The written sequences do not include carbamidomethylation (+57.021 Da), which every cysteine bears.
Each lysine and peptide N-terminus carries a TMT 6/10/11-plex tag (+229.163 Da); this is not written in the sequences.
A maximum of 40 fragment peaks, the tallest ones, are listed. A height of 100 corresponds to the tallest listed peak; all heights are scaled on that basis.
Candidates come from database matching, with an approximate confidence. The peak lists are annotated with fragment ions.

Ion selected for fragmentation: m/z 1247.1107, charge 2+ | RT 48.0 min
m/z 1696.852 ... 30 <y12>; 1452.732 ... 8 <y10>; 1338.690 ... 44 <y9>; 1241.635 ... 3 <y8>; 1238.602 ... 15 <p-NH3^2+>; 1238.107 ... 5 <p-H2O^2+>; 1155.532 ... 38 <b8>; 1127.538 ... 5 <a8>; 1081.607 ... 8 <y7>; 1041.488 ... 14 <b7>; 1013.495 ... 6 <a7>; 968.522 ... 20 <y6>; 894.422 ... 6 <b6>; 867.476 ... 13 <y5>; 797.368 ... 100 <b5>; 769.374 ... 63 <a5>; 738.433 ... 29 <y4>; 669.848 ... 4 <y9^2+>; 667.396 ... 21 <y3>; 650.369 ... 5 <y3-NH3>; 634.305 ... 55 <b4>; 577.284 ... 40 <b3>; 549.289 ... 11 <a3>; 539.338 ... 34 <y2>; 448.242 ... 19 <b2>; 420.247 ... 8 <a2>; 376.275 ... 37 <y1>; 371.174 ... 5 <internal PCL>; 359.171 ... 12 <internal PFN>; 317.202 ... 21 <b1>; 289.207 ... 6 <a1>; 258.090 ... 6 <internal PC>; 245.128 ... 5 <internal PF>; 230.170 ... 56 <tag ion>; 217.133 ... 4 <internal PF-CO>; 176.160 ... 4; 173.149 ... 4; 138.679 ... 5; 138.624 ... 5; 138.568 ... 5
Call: SMEGYPFNPCLTEAQYK, probability 99%
Chemical formula: C106[13C]8H171N23[15N]2O33S2; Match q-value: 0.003; From protein: Arginine kinase (Q9NH48); Order not fixed by the main ion series: none

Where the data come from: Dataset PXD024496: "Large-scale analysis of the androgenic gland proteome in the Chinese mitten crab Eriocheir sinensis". The sample was prepared from Eriocheir sinensis. Conditions of this sample: material: androgenic gland. Proteins were digested with trypsin. Fragmentation by HCD; spectra measured on Q Exactive HF.